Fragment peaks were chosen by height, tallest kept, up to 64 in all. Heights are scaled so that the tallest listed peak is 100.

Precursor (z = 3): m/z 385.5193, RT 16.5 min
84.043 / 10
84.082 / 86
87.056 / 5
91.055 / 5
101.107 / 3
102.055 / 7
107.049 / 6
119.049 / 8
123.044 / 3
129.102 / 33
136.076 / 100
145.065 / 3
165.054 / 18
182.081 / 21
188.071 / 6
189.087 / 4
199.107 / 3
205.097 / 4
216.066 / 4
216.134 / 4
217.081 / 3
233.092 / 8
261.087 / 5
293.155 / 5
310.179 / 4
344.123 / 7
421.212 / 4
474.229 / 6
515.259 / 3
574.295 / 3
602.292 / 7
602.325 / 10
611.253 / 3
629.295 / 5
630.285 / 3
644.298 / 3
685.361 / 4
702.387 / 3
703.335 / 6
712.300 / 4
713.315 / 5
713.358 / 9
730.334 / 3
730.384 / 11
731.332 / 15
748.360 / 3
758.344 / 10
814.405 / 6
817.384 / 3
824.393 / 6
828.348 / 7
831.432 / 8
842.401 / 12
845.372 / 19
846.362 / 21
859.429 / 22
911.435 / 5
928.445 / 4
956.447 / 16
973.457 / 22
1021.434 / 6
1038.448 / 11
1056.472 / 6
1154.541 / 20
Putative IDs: {"KSETRQENY": "high, 99%"}
Calculated mass: 1153.5364 Da; Mass error: -0.3 ppm; Intensity explained: 53%; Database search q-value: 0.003; Source protein: E3 ubiquitin-protein ligase LRSAM1 (LRSAM1, Q6UWE0); Species: Homo sapiens
Labelled peaks:
imm. Y: 136.08
imm. K-NH3: 84.08
b7: 859.43
y1: 182.08
precursor: 1154.54
b8-NH3: 956.45
b7-NH3: 842.40
b6: 730.38
b5: 602.33
b6-NH3: 713.36
a7: 831.43
imm. E: 102.06
SETR internal: 474.23
imm. N: 87.06
b5-NH3 2+: 293.16
b2: 216.13
b7-H2O 2+: 421.21
a6: 702.39
ETRQ internal: 515.26
a1: 101.11
b2-NH3: 199.11

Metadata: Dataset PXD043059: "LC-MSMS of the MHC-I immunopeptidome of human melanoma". Sampled organism(s): Homo sapiens. Recorded for this sample: extract: MHC class I immunoprecipitated peptides. The spectra come from peptides that were not subjected to protease digestion. The peptides were measured on orbitrap.